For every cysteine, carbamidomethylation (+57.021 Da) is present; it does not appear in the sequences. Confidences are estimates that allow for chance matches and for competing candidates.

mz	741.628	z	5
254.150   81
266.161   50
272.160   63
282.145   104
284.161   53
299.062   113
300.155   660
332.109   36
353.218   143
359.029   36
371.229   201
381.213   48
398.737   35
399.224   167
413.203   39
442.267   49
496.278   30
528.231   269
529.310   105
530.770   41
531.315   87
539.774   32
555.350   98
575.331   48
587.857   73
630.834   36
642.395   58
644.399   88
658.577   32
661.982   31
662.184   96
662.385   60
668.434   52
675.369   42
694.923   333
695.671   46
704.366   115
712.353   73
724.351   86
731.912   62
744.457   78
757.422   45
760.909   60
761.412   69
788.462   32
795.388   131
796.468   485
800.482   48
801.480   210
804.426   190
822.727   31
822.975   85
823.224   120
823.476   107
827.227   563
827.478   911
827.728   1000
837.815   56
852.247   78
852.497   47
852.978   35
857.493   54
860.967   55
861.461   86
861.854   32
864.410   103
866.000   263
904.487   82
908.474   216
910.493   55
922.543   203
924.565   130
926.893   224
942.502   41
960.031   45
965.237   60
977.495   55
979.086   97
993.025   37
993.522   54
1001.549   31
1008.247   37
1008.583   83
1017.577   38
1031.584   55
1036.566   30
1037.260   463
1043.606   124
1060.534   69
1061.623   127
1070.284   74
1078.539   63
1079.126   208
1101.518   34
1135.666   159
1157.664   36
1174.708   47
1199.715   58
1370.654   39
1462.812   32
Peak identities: 796.47 (y7), 398.74 (y7²⁺), 924.57 (y8), 1061.62 (y9), 531.32 (y9²⁺), 1174.71 (y10), 587.86 (y10²⁺), 644.40 (y11²⁺), 694.92 (y12²⁺), 744.46 (y13²⁺), 801.48 (y14²⁺), 866.00 (y15²⁺), 922.54 (y16²⁺), 979.09 (y17²⁺), 1043.61 (y18²⁺), 1079.13 (y19²⁺), 1135.67 (y20²⁺), 1199.72 (y21²⁺), 926.89 (y25³⁺), 965.24 (y26³⁺), 1008.25 (y27³⁺), 1037.26 (y28³⁺), 1070.28 (y29³⁺), 300.16 (b3), 399.22 (b4), 496.28 (b5), 857.49 (y15-NH3²⁺), 282.15 (b3-H2O), 381.21 (b4-H2O), 272.16 (a3), 371.23 (a4), 266.16 (internal-HK), 284.16 (internal-PVS), 332.11 (internal-SED), 413.20 (internal-PVSE), 442.27 (internal-KIAE), 528.23 (internal-PVSED), 1008.58 (y27³⁺ 13C)
Peptide call: EGLVPVSEDPVAIKIAELLENVTLIHKPVSLQPR
Confidence: very strong
Mods: none
Formula: C168H283N43O50
Monoisotopic mass: 3703.0924 Da
Share of listed intensity explained: 47%
Protein's organism: Homo sapiens
Precursor neutral mass: 3703.104 Da

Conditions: Organism(s): Homo sapiens. Conditions of this sample: strain: HEK293T; material: cells; treatment: MAGED2 R446C bait; genotype: MAGED2 R446C. Protein cleavage by trypsin. Fragment ions were generated by HCD.